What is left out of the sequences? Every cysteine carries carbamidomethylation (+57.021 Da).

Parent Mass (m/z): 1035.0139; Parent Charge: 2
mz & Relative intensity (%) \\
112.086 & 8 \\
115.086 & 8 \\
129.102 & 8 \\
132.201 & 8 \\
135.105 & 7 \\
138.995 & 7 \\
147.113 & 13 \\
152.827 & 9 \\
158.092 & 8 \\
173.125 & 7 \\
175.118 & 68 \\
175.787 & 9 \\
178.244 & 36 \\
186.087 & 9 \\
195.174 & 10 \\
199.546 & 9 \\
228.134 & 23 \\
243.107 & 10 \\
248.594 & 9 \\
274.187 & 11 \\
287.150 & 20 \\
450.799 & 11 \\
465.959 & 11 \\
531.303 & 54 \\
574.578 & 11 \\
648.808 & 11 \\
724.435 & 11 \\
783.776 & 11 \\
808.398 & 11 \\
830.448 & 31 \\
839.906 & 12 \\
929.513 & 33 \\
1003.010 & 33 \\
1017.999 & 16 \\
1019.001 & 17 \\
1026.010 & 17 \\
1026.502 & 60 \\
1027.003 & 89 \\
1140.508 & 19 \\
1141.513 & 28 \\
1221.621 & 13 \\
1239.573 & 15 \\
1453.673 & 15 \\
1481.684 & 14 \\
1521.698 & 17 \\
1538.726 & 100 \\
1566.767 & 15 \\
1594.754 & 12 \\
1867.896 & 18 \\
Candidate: GAVFRPGM[Dioxidation]YEVGGQINSVR (confidence 90%)
Mods: dioxidation on M8 | Elemental formula: C89H141N27O28S | Monoisotopic mass: 2068.0160 Da | Error: -1.3 ppm | Matched intensity: 64% | Bonds covered: 10 of 18 | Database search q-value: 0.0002 | Observed mass: 2068.013 Da
Peak assignments: y1 +R 175.118 | y2 +V 274.187 | y8 830.448 | y9 +V 929.513 | y11 +YE 1221.621 | y14 +PGM[Dioxidation] 1538.726 | b3 +GAV 228.134 | b5 +FR 531.303 | b10 1140.508 | b11 +V 1239.573 | b12^2+ +G 648.808 | b14 +GQ 1481.684 | b15 +I 1594.754 | y1-17 158.092 | y14-17 1521.698 | a15 1566.767 | p-18^2+ 1026.010 | p-17^2+ 1026.502 | internal GQ 186.087 | internal GGQ 243.107 | R-17 immonium 112.086 | p-17^2+ M+1 1027.003

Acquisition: Species sampled: Prevotella intermedia ATCC 25611 = DSM 20706. Sample conditions: strain: ATCC 25611; medium: brain-heart infusion and tryptic soy broth with hemin, vitamin K and cysteine; time: 24 h growth. The proteins underwent trypsin digestion. These spectra were measured on Orbitrap Fusion Lumos.